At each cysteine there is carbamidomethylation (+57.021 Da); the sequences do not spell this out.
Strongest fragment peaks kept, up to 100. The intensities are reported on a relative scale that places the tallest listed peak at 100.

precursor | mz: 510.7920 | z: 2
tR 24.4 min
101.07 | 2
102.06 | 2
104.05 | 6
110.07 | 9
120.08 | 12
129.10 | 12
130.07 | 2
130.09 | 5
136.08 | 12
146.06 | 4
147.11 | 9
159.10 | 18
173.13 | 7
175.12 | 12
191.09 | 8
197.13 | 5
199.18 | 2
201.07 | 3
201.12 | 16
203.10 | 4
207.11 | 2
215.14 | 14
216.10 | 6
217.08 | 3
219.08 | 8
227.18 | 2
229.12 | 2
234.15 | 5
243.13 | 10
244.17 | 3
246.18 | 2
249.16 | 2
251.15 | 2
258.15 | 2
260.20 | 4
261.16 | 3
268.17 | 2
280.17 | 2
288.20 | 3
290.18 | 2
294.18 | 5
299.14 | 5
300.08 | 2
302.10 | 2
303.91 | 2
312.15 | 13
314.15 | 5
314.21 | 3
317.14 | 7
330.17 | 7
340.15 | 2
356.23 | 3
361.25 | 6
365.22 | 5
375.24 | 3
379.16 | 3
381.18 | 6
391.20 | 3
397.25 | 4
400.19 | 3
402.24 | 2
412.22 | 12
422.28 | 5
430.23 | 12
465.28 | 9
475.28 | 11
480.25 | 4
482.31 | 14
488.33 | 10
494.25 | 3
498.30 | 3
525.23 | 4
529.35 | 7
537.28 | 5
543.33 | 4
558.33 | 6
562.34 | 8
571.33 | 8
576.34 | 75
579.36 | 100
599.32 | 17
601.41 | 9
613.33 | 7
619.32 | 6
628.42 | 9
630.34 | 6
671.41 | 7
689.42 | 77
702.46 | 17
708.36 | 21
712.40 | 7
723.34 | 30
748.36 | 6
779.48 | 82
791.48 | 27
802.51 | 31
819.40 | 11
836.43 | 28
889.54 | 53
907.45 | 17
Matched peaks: 147.11 y1 | 260.20 y2 | 361.25 y3 | 475.28 y4 | 576.34 y5 | 689.42 y6 | 802.51 y7 | 889.54 y8 | 219.08 b2 | 129.10 y1-H2O | 130.09 y1-NH3 | 558.33 y5-H2O | 671.41 y6-H2O | 201.07 b2-H2O | 314.15 b3-H2O | 191.09 a2 | 299.14 TNT-H2O internal | 314.21 SII internal | 317.14 TNT internal | 430.23 ITNT internal | 104.05 immonium M
Shortlist: {"MSIITNTLK": "firm"}
Modified residues: none
Elemental formula: C44H81N11O14S
Matched intensity: 32%
Backbone bonds with an ion: 8 of 8
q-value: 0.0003
From protein: ZN622/Rei1/Reh1 zinc finger C2H2-type domain-containing protein (PPAR00522_LOCUS10025, A0A7S0UW75)
Position in protein: 484-492
Probable co-eluting peptide: IESLPPPLR (2+), giving 175.12 y1 | 243.13 b2 | 288.20 y2 | 330.17 b3 | 482.31 y4 | 579.36 y5 | 779.48 y7

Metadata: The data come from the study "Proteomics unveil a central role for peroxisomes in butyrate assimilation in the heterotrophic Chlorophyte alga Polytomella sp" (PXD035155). The biological material was derived from Polytomella sp. SAG 198.80. Sample conditions: strain: SAG 198.80; material: cells; medium: HAP medium with acetate (1 gC/L); time: exponential growth phase. Digestion protease: trypsin. Instrument used: Q Exactive HF.